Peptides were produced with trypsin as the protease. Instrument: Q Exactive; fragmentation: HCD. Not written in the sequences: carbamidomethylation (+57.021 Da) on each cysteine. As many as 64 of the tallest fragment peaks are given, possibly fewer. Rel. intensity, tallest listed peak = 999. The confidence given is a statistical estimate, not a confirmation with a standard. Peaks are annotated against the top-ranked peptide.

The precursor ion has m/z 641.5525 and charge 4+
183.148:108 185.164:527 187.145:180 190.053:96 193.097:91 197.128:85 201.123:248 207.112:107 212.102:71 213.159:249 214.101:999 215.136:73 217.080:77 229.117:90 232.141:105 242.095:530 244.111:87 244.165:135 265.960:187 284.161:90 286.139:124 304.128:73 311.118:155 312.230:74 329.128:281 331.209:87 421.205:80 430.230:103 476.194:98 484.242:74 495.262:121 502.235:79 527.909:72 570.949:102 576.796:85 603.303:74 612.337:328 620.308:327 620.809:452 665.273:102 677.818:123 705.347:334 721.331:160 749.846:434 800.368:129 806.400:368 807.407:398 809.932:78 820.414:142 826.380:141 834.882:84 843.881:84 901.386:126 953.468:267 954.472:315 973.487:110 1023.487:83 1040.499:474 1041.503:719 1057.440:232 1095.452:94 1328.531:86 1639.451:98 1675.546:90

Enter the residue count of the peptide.
The peptide is 23 residues long.

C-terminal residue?
R = arginine.

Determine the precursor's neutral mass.
(m/z − 1.00728) × 4 = 2562.181 Da.

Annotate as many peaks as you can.
495.262 -> y8++, 576.796 -> y9++ +Y, 620.308 -> y10++ +S, 677.818 -> y11++ +D, 721.331 -> y12++ +S, 749.846 -> y13++ +G, 800.368 -> y14++ +T, 843.881 -> y15++ +S, 901.386 -> y16++ +D, 213.159 -> b2 +VI, 312.230 -> b3 +V, 834.882 -> y15-H2O++, 185.164 -> a2, 286.139 -> int(VEG), 620.809 -> y10++ iso1

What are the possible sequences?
{"VIVEGYTDSTGSDSYNQSLSERR": "very high"}

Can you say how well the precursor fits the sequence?
That is an error of -1.0 ppm, since the calculated m/z is 641.5531.